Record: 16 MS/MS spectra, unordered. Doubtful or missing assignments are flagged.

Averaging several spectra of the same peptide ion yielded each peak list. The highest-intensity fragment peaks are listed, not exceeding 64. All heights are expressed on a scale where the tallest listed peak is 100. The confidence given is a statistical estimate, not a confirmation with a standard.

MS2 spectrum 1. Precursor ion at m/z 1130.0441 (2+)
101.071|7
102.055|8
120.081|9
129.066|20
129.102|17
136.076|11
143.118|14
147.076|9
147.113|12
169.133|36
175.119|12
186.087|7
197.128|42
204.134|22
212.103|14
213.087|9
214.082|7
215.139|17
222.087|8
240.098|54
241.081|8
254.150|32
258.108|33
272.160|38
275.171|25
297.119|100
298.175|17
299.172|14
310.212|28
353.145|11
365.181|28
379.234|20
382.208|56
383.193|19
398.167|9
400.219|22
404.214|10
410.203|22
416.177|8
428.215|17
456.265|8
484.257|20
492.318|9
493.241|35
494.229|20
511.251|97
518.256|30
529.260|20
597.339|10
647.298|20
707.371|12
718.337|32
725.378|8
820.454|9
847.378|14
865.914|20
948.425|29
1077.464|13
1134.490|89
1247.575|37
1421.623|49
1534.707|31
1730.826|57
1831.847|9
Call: EQGLTPVLC[+71.0371]IGETEAENEAGK
Probability: 0.99
Modifications: propionamide on C9
Source protein: Triosephosphate isomerase (tpiA, P0A858)
Location: 118-138
Explained peaks: 147.113 y_1, 204.134 y_2, 275.171 y_3, 404.214 y_4, 518.256 y_5, 647.298 y_6, 718.337 y_7, 847.378 y_8, 948.425 y_9, 1077.464 y_10, 1134.490 y_11, 1247.575 y_12, 1421.623 y_13, 1534.707 y_14, 1730.826 y_16, 865.914 y_16 2+, 258.108 b_2, 428.215 b_4, 529.260 b_5, 725.378 b_7, 129.102 y_1-H2O, 240.098 b_2-H2O, 241.081 b_2-NH3, 297.119 b_3-H2O, 410.203 b_4-H2O, 511.251 b_5-H2O, 707.371 b_7-H2O, 820.454 b_8-H2O, 102.055 a_1, 400.219 a_4, 129.066 int. AG, 169.133 int. PV-CO, 186.087 int. QG, 197.128 int. PV, 215.139 int. LT, 254.150 int. GLT-H2O, 272.160 int. GLT, 298.175 int. TPV, 299.172 int. QGL, 310.212 int. PVL, 484.257 int. PVLC[+71.0371], 597.339 int. PVLC[+71.0371]I, 101.071 imm Q

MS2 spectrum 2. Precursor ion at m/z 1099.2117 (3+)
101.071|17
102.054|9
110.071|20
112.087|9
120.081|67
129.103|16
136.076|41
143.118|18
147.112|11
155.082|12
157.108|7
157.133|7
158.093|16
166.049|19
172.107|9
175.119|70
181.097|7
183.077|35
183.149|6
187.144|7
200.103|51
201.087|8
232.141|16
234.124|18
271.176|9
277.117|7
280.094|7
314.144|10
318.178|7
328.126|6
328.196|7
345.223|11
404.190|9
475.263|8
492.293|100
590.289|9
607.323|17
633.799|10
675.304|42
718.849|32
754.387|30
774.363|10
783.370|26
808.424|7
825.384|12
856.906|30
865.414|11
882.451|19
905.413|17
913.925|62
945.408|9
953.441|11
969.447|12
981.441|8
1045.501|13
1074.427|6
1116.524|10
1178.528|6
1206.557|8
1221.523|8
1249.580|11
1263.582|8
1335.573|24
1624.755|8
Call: KM[+15.9949]TPITGGFANKTQNFEAVAQYQFDFGLR
Probability: 0.85
Modifications: oxidation on M2
Source protein: Outer membrane porin PhoE (phoE, P02932)
Location: 253-281
Explained peaks: 175.119 y_1, 345.223 y_3, 492.293 y_4, 607.323 y_5, 754.387 y_6, 882.451 y_7, 1045.501 y_8, 157.108 y_1-H2O, 158.093 y_1-NH3, 271.176 y_2-NH3, 328.196 y_3-NH3, 590.289 y_5-NH3, 865.414 y_7-NH3, 1116.524 b_11-H2O, 318.178 int. FGL, 101.071 imm Q, 102.054 imm E, 112.087 imm R-NH3, 120.081 imm F, 136.076 imm Y

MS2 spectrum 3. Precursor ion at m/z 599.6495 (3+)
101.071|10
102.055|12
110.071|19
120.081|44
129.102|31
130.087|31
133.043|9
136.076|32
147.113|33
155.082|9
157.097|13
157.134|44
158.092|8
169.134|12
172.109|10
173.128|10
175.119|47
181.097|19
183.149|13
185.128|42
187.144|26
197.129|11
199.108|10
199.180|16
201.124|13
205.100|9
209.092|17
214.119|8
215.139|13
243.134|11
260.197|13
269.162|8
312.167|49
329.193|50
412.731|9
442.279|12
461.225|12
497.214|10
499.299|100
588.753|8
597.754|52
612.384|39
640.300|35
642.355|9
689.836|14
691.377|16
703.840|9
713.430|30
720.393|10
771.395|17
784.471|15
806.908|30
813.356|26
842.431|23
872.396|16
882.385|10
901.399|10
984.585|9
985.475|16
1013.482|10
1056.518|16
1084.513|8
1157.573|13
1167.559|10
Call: LAAC[+57.0215]FLDSLATLGLPGR plus a sodium ion in place of a proton (+21.982 Da), site not determined
Probability: 0.99
Source protein: Glycogen phosphorylase (glgP, P0AC86)
Location: 129-145
Explained peaks: 175.119 y_1, 329.193 y_3, 442.279 y_4, 499.299 y_5, 612.384 y_6, 713.430 y_7, 784.471 y_8, 984.585 y_10, 691.377 y_13 2+, 771.395 y_14 2+, 806.908 y_15 2+, 842.431 y_16 2+, 185.128 b_2, 813.356 b_7, 1013.482 b_9, 1084.513 b_10, 158.092 y_1-NH3, 312.167 y_3-NH3, 882.385 b_8-H2O, 1167.559 b_11-H2O, 157.134 a_2, 985.475 a_9, 1056.518 a_10, 155.082 int. PG, 173.128 int. SL-CO, 187.144 int. TL-CO, 197.129 int. TL-H2O, 201.124 int. SL, 215.139 int. TL, 120.081 imm F, 133.043 imm C(cam)

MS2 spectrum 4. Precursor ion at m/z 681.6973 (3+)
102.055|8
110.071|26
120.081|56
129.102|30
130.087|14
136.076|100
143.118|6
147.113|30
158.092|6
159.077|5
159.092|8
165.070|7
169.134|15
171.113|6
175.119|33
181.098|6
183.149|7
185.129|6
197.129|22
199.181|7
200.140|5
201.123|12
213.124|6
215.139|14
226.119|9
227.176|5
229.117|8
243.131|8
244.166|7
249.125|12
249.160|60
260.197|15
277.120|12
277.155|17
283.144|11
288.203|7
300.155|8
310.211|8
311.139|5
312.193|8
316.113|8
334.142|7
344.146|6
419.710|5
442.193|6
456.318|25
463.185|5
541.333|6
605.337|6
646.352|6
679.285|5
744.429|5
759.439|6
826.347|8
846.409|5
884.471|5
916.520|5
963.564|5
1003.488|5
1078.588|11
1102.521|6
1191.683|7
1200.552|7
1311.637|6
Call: LYFEGELIDAATNKPVIK, carrying a sodium ion in place of a proton (+21.982 Da) at an undetermined site
Probability: 0.90
Source protein: Uncharacterized lipoprotein YdcL (ydcL, P64451)
Location: 164-181
Explained peaks: 147.113 y_1, 260.197 y_2, 456.318 y_4, 1078.588 y_10, 1191.683 y_11, 277.155 b_2, 129.102 y_1-H2O, 130.087 y_1-NH3, 249.160 a_2, 169.134 int. PV-CO, 197.129 int. PV, 199.181 int. LI-CO, 215.139 int. EL-CO, 227.176 int. LI, 243.131 int. EL, 249.125 int. FE-CO, 277.120 int. FE, 283.144 int. YF-CO, 300.155 int. GEL, 310.211 int. PVI, 311.139 int. YF, 316.113 int. EGE, 334.142 int. FEG, 463.185 int. FEGE, 102.055 imm E, 120.081 imm F, 136.076 imm Y

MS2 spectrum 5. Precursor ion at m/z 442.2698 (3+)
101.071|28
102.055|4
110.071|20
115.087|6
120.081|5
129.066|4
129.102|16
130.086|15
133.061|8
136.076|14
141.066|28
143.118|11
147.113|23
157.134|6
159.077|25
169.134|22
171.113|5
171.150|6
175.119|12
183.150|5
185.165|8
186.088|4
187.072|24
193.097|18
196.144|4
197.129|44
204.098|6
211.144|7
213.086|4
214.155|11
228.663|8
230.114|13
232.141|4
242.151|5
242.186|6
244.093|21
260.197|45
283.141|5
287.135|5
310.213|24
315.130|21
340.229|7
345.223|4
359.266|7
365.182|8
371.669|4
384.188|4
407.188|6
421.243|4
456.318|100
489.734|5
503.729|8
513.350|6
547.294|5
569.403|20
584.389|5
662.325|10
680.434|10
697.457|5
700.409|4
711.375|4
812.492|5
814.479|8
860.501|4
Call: IVGLQTEAPLKR
Probability: 0.75
Competing matches: VVGL[+14.0157]QTEAPLKR, 0.05
Explained peaks, taking the likeliest candidate: 175.119 y_1, 513.350 y_4, 584.389 y_5, 814.479 y_7, 185.165 a_2, 242.186 a_3, 101.071 imm Q, 102.055 imm E

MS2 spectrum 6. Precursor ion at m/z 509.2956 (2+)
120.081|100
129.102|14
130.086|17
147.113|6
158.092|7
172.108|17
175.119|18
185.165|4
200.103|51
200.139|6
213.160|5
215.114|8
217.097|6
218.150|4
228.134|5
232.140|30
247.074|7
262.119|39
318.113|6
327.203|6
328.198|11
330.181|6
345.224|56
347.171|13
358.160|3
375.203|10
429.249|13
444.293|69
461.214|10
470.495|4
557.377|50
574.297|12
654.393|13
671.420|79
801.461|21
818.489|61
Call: [+43.0058]-GVFNLVLGR
Probability: 0.99
Modifications: carbamylation on the N-terminus
Source protein: Lactaldehyde dehydrogenase (aldA, P25553)
Location: 200-208
Explained peaks: 175.119 y_1, 232.140 y_2, 345.224 y_3, 444.293 y_4, 557.377 y_5, 671.420 y_6, 818.489 y_7, 200.103 b_2, 347.171 b_3, 461.214 b_4, 574.297 b_5, 158.092 y_1-NH3, 215.114 y_2-NH3, 328.198 y_3-NH3, 654.393 y_6-NH3, 801.461 y_7-NH3, 172.108 a_2, 185.165 int. LV-CO, 200.139 int. NL-CO, 213.160 int. LV, 228.134 int. NL, 262.119 int. FN, 327.203 int. NLV, 375.203 int. FNL, 120.081 imm F

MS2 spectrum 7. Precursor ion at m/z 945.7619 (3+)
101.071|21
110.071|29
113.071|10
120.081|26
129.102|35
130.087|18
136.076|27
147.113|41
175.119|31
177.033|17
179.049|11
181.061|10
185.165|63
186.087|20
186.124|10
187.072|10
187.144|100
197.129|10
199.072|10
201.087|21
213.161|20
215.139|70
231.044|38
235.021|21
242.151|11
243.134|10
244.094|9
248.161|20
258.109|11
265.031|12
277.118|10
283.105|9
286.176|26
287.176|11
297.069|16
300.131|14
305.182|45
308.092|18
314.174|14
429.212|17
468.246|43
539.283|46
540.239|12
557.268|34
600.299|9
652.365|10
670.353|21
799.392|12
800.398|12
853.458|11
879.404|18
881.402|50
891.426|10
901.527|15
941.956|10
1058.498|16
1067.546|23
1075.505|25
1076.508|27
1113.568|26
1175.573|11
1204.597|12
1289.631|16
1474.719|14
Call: VIC[+305.0682]QGFTGSQGTFHSEQAIAYGTK
Probability: 0.90
Modifications: glutathionylation on C3
Source protein: Succinate--CoA ligase [ADP-forming] subunit alpha (sucD, P0AGE9)
Location: 11-34
Explained peaks: 147.113 y_1, 248.161 y_2, 305.182 y_3, 468.246 y_4, 539.283 y_5, 652.365 y_6, 1067.546 y_10, 1204.597 y_11, 891.426 y_17 2+, 941.956 y_18 2+, 213.161 b_2, 129.102 y_1-H2O, 130.087 y_1-NH3, 287.176 y_3-H2O, 185.165 a_2, 101.071 imm Q, 110.071 imm H, 120.081 imm F, 136.076 imm Y

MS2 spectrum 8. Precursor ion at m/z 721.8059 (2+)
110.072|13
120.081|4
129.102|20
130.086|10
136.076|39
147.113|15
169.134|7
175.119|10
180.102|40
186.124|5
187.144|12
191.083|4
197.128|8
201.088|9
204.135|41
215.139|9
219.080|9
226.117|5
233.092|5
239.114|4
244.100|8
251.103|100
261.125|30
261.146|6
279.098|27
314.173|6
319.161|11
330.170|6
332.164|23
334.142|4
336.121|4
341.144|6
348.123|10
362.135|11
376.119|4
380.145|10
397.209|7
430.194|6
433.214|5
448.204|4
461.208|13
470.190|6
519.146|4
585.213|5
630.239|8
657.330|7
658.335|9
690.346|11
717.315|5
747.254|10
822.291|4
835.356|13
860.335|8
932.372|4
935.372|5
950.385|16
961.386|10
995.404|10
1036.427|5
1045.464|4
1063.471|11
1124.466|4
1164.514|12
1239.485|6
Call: DYTLDIHDEDGK and a sodium ion in place of a proton (+21.982 Da), position not fixed by the fragments
Probability: 0.99
Explained peaks: 147.113 y_1, 204.135 y_2, 319.161 y_3, 448.204 y_4, 585.213 y_5, 835.356 y_7, 950.385 y_8, 1063.471 y_9, 1164.514 y_10, 279.098 b_2, 380.145 b_3, 995.404 b_8, 1239.485 b_10, 129.102 y_1-H2O, 130.086 y_1-NH3, 186.124 y_2-H2O, 430.194 y_4-H2O, 932.372 y_8-H2O, 1045.464 y_9-H2O, 362.135 b_3-H2O, 251.103 a_2, 187.144 int. TL-CO, 197.128 int. TL-H2O, 215.139 int. TL, 330.170 int. TLD, 519.146 int. HD[+21.9819]ED, 110.072 imm H, 136.076 imm Y

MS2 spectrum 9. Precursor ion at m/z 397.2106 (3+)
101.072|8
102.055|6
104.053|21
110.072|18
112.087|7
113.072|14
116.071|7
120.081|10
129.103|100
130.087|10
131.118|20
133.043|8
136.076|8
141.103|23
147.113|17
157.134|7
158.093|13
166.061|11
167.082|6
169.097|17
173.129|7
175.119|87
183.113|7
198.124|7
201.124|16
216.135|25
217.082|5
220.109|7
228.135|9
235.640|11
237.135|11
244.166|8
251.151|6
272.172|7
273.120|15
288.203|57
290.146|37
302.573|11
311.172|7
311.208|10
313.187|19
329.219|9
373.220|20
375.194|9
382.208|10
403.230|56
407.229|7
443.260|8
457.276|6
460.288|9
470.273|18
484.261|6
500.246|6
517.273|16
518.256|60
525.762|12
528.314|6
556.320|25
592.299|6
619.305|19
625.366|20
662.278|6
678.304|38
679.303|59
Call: SKINQTDIDR
Probability: 0.99
Modifications: none
Source protein: PTS system trehalose-specific EIIBC component (treB, P36672)
Location: 3-12
Explained peaks: 175.119 y_1, 290.146 y_2, 403.230 y_3, 518.256 y_4, 619.305 y_5, 216.135 b_2, 329.219 b_3, 443.260 b_4, 158.093 y_1-NH3, 273.120 y_2-NH3, 500.246 y_4-H2O, 198.124 b_2-H2O, 311.208 b_3-H2O, 101.072 imm Q, 112.087 imm R-NH3

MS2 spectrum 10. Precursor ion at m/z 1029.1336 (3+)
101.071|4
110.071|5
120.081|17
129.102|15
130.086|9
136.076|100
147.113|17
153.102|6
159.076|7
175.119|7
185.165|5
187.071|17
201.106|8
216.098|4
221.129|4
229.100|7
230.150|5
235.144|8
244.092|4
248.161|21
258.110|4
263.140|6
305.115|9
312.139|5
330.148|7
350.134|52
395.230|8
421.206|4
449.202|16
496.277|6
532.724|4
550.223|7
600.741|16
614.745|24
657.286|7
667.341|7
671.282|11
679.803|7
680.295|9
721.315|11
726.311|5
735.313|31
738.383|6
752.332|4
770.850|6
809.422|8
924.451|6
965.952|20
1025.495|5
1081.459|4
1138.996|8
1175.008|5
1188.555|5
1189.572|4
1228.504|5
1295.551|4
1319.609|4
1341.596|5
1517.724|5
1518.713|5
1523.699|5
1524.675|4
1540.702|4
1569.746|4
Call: DAYVLAEGQNELQVPMTYTDAAGNTFTK and a potassium ion in place of a proton (+37.956 Da), position not fixed by the fragments
Probability: 0.99
Source protein: Membrane protein insertase YidC (yidC, P25714)
Location: 136-163
Explained peaks: 147.113 y_1, 248.161 y_2, 395.230 y_3, 496.277 y_4, 667.341 y_6, 738.383 y_7, 809.422 y_8, 924.451 y_9, 1025.495 y_10, 1188.555 y_11, 1517.724 y_14, 187.071 b_2, 350.134 b_3, 449.202 b_4, 1228.504 b_11, 1341.596 b_12, 129.102 y_1-H2O, 130.086 y_1-NH3, 230.150 y_2-H2O, 1081.459 b_10-H2O, 159.076 a_2, 421.206 a_4, 201.106 int. PM-CO, 216.098 int. NT, 229.100 int. PM, 235.144 int. YV-CO, 244.092 int. NE, 258.110 int. DAA, 263.140 int. YV, 312.139 int. PMT-H2O, 330.148 int. PMT, 101.071 imm Q, 120.081 imm F, 136.076 imm Y, 1189.572 y_11 isotope, 1518.713 y_14 isotope

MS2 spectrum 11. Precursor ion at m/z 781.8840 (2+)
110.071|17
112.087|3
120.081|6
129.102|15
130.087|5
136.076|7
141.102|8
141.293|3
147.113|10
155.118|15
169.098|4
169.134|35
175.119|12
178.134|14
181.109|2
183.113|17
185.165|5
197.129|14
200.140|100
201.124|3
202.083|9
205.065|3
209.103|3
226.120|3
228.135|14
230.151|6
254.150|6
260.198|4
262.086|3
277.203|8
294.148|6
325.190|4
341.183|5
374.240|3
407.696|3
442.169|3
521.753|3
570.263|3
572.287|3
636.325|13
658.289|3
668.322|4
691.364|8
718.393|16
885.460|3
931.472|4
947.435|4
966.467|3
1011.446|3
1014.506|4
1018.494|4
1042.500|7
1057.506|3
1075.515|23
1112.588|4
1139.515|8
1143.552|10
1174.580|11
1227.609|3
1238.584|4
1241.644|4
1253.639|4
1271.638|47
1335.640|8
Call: NIPVGSTVHNVEM[+15.9949]K with a sodium ion in place of a proton (+21.982 Da) (unlocalised)
Probability: 0.90
Source protein: Large ribosomal subunit protein uL2 (rplB, P60422)
Location: 134-147
Explained peaks: 147.113 y_1, 294.148 y_2, 658.289 y_5, 1139.515 y_10, 570.263 y_10 2+, 1238.584 y_11, 1335.640 y_12, 668.322 y_12 2+, 228.135 b_2, 325.190 b_3, 129.102 y_1-H2O, 130.087 y_1-NH3, 230.151 y_2-CH4SO, 931.472 y_8-CH4SO, 1018.494 y_9-CH4SO, 1075.515 y_10-CH4SO, 1174.580 y_11-CH4SO, 1271.638 y_12-CH4SO, 636.325 y_12-CH4SO 2+, 200.140 a_2, 254.150 int. PVG, 341.183 int. PVGS, 110.071 imm H

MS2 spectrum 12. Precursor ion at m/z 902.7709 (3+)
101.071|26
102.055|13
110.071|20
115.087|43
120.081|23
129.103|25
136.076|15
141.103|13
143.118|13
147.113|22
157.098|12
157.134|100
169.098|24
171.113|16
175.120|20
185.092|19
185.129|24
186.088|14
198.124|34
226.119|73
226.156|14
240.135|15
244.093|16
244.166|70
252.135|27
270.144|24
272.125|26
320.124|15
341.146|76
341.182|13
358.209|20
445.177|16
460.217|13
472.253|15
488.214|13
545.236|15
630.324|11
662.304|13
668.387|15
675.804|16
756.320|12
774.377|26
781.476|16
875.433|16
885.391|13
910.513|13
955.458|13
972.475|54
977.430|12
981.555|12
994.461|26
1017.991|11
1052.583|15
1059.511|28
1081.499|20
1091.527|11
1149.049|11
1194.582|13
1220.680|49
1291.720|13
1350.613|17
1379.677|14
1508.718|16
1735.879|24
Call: AIPQDFGIEAGVEGQLSPTSSQNNPK, carrying a sodium ion in place of a proton (+21.982 Da) at an undetermined site
Probability: 0.99
Source protein: Fe(3+) dicitrate transport protein FecA (fecA, P13036)
Location: 251-276
Explained peaks: 147.113 y_1, 244.166 y_2, 358.209 y_3, 472.253 y_4, 774.377 y_7, 875.433 y_8, 972.475 y_9, 1059.511 y_10, 1508.718 y_14, 1017.991 y_20 2+, 1091.527 y_21 2+, 1149.049 y_22 2+, 185.129 b_2, 129.103 y_1-H2O, 226.156 y_2-H2O, 341.182 y_3-NH3, 955.458 y_9-NH3, 157.134 a_2, 320.124 int. DFG, 341.146 int. PQD, 488.214 int. PQDF, 545.236 int. PQDFG, 101.071 imm Q, 102.055 imm E, 120.081 imm F

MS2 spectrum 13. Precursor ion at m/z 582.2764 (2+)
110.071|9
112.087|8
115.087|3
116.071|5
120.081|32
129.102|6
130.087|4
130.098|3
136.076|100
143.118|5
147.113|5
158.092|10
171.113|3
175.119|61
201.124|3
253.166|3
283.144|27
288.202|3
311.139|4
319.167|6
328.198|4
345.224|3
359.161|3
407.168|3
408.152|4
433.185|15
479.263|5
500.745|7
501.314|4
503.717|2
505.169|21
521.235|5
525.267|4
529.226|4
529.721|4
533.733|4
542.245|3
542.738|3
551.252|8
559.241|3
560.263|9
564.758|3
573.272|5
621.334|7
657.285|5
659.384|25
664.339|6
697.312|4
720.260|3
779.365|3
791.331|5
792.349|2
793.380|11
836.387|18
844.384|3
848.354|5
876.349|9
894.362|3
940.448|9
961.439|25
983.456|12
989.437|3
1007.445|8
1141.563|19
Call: YFGDGTGVGLR and a sodium ion in place of a proton (+21.982 Da), position not fixed by the fragments
Probability: 0.99
Source protein: Lysine/arginine/ornithine-binding periplasmic protein (argT, P09551)
Location: 212-222
Explained peaks: 175.119 y_1, 288.202 y_2, 345.224 y_3, 501.314 y_5, 659.384 y_7, 500.745 y_10 2+, 311.139 b_2, 505.169 b_4, 720.260 b_7, 876.349 b_9, 989.437 b_10, 158.092 y_1-NH3, 328.198 y_3-NH3, 779.365 y_8-NH3, 836.387 y_9-NH3, 983.456 y_10-NH3, 283.144 a_2, 848.354 a_9, 961.439 a_10, 573.272 precursor-H2O 2+, 143.118 int. GL-CO, 171.113 int. GL, 112.087 imm R-NH3, 120.081 imm F, 136.076 imm Y

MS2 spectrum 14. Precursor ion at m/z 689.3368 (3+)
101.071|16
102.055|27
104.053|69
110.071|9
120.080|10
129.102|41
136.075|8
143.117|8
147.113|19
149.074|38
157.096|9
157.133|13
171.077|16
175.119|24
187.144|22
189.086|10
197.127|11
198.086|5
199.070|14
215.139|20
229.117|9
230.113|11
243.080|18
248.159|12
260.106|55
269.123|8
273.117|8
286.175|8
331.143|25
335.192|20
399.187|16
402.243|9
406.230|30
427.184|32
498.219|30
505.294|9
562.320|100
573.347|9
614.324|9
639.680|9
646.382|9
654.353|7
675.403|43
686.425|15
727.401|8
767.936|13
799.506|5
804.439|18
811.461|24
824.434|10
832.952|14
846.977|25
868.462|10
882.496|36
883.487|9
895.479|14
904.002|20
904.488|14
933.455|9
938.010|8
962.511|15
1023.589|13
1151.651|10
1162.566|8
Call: ESDLALM[+15.9949]T[+42.0106]NAGTEIGVASTK
Probability: 0.90
Modifications: oxidation on M7 and acetylation on T8
Source protein: Glutamine--fructose-6-phosphate aminotransferase [isomerizing] (glmS, P17169)
Location: 385-404
Explained peaks: 147.113 y_1, 248.159 y_2, 335.192 y_3, 406.230 y_4, 505.294 y_5, 562.320 y_6, 675.403 y_7, 804.439 y_8, 962.511 y_10, 129.102 y_1-H2O, 199.070 b_2-H2O, 427.184 b_4-H2O, 498.219 b_5-H2O, 102.055 a_1, 189.086 a_2, 230.113 int. AGT, 104.053 imm M

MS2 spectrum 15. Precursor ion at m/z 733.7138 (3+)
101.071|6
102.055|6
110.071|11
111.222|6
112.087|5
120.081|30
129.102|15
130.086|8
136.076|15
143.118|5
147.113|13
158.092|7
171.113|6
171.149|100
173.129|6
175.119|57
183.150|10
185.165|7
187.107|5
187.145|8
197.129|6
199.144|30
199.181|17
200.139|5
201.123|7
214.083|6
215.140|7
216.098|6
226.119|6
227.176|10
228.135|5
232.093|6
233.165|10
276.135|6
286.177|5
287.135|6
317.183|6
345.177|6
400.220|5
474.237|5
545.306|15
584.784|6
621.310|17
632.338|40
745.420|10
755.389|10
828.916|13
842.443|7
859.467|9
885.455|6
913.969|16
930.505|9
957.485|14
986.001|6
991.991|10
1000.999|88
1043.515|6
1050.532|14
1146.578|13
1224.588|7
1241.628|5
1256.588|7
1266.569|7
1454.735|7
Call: VVSSGLFLIDSEANISGALER with a sodium ion in place of a proton (+21.982 Da) (unlocalised)
Probability: 0.99
Source protein: Cation efflux system protein CusB (cusB, P77239)
Location: 377-397
Explained peaks: 175.119 y_1, 545.306 y_5, 632.338 y_6, 745.420 y_7, 859.467 y_8, 930.505 y_9, 1146.578 y_11, 828.916 y_15 2+, 885.455 y_16 2+, 913.969 y_17 2+, 957.485 y_18 2+, 1000.999 y_19 2+, 1050.532 y_20 2+, 199.144 b_2, 286.177 b_3, 158.092 y_1-NH3, 287.135 y_2-NH3, 400.220 y_3-NH3, 842.443 y_8-NH3, 1266.569 y_12-NH3, 991.991 y_19-H2O 2+, 171.149 a_2, 143.118 int. GL-CO, 171.113 int. GL, 173.129 int. IS-CO, 187.107 int. VS, 199.181 int. LI-CO, 200.139 int. NI-CO, 201.123 int. IS, 214.083 int. SSG-H2O, 216.098 int. SGA, 227.176 int. LI, 228.135 int. NI, 232.093 int. SSG, 345.177 int. SSGL, 102.055 imm E, 112.087 imm R-NH3, 120.081 imm F

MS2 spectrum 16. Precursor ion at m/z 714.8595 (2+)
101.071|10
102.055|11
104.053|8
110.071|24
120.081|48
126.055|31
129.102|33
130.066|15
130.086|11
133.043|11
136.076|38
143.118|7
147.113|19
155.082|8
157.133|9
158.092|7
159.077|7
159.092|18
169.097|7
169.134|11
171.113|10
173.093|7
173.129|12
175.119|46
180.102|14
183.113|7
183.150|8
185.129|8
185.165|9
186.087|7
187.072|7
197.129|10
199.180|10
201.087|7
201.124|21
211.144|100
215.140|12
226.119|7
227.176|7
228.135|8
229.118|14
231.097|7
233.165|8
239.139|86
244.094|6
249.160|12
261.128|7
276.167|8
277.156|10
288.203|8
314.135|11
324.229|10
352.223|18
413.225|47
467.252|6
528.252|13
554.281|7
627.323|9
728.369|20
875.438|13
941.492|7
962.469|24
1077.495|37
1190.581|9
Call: [+27.9949]-PLLDSFTVDHTR
Probability: 0.99
Modifications: formylation on the N-terminus
Source protein: S-ribosylhomocysteine lyase (luxS, P45578)
Location: 2-13
Explained peaks: 175.119 y_1, 276.167 y_2, 413.225 y_3, 528.252 y_4, 627.323 y_5, 728.369 y_6, 875.438 y_7, 962.469 y_8, 1077.495 y_9, 1190.581 y_10, 126.055 b_1, 239.139 b_2, 352.223 b_3, 467.252 b_4, 554.281 b_5, 158.092 y_1-NH3, 211.144 a_2, 324.229 a_3, 173.129 int. TV-CO, 183.113 int. TV-H2O, 199.180 int. LL-CO, 201.124 int. TV, 227.176 int. LL, 229.118 int. LD, 110.071 imm H, 120.081 imm F

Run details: The material is from Escherichia coli. Peptide fragmentation: HCD.